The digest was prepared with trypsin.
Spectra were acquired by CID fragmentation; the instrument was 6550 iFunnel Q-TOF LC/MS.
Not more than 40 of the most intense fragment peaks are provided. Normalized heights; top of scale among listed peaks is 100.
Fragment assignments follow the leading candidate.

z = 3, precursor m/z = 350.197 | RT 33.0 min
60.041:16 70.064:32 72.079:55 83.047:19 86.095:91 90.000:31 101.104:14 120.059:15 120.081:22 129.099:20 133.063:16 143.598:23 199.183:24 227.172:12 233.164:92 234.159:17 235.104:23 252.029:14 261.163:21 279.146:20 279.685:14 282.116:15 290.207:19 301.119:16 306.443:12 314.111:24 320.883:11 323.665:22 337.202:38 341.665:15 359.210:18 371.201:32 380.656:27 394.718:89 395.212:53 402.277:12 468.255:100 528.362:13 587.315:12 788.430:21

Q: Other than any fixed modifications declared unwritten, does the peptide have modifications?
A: No, none.

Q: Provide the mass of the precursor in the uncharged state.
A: The calculation (m/z − 1.00728) × 3 returns 1047.569 Da.

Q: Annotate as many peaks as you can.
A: 402.277 -> y3 +VKR | 279.685 -> y5 2+ +GV | 337.202 -> y6 2+ +D | 788.430 -> y7 +D | 394.718 -> y7 2+ | 468.255 -> y8 2+ +F | 261.163 -> b2 +LF | 143.598 -> y2-NH3 2+ | 233.164 -> a2 | 72.079 -> immonium V | 86.095 -> immonium L/I | 120.081 -> immonium F

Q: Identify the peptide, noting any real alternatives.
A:
  LFDDGVVKR	firm, 98%